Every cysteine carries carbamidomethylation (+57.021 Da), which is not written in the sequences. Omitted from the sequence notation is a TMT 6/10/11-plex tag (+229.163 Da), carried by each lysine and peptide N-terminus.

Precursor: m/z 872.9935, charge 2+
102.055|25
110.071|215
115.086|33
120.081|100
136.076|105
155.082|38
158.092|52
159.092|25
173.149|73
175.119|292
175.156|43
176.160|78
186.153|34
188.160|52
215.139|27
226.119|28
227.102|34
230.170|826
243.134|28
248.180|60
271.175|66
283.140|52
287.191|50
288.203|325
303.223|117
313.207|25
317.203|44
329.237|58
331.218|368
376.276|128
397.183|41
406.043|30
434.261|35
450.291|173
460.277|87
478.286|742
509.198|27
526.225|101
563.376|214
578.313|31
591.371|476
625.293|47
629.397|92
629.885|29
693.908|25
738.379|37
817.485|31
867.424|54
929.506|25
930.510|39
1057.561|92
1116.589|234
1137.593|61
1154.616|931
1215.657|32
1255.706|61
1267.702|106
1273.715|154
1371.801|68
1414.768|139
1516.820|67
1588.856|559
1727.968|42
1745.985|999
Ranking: {"TFLPGAGNEVLELR": "confident"}
Modified residues: only the fixed ones
Precursor error: +0.1 ppm
Matched intensity: 63%
Cleavages seen: 9 of 13
Measured neutral mass: 1743.972 Da
Annotated peaks: 175.119 = y1 +R, 288.203 = y2 +L, 629.397 = y5 +VLE, 929.506 = y8 +GNE, 1057.561 = y10 +GA, 1154.616 = y11 +P, 1267.702 = y12 +L, 1414.768 = y13 +F, 331.218 = b1 +T, 478.286 = b2 +F, 591.371 = b3 +L, 1116.589 = b9, 1215.657 = b10 +V, 158.092 = y1-NH3, 271.175 = y2-NH3, 1137.593 = y11-NH3, 460.277 = b2-H2O, 303.223 = a1, 450.291 = a2, 563.376 = a3, 155.082 = int(PG), 215.139 = int(LE-CO), 226.119 = int(PGA), 243.134 = int(LE), 283.140 = int(PGAG), 397.183 = int(PGAGN), 526.225 = int(PGAGNE), 102.055 = Imm-E, 120.081 = Imm-F, 230.170 = intact tag

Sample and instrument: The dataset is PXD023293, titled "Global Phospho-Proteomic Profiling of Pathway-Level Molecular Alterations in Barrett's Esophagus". The sample comes from Homo sapiens. Recorded for this sample: material: esophageal biopsy; multiplexed: Barrett's esophagus, paired adjacent normal and non-Barrett's control biopsies. Protease used: trypsin. Instrument = Q Exactive HF-X. Fragment peaks have been charge-reduced to 1+ wherever their charge could be determined.